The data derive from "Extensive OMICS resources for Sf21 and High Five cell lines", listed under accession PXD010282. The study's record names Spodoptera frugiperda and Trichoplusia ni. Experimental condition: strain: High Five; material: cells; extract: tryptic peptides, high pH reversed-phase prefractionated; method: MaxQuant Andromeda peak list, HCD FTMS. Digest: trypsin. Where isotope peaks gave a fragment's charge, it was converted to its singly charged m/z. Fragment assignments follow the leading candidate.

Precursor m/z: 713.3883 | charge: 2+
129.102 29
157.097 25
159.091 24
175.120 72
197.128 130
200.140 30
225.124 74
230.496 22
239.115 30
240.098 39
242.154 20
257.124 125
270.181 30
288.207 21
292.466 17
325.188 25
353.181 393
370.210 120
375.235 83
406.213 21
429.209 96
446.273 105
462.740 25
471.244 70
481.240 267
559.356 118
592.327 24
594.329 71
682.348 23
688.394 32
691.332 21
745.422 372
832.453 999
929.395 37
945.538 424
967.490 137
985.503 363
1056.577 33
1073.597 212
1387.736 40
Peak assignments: y8 at 832.453 | y9 at 945.538 | b3 at 353.181 | y7 at 745.422 | b4 at 481.240 | y10 at 1073.597 | a2 at 197.128 | internal QQ at 257.124 | internal IQQ at 370.210 | y5 at 559.356 | y4 at 446.273 | y3 at 375.235 | b2 at 225.124 | y1 at 175.120 | b5 at 594.329 | y10-NH3 at 1056.577 | y6 at 688.394 | a3 at 325.188 | y11-H2O++ at 592.327 | y2 at 288.207
Shortlist:
1) [Glu->pyro-Glu]-EIQQLSGEIASLR	75%
Observed mass: 1424.762 Da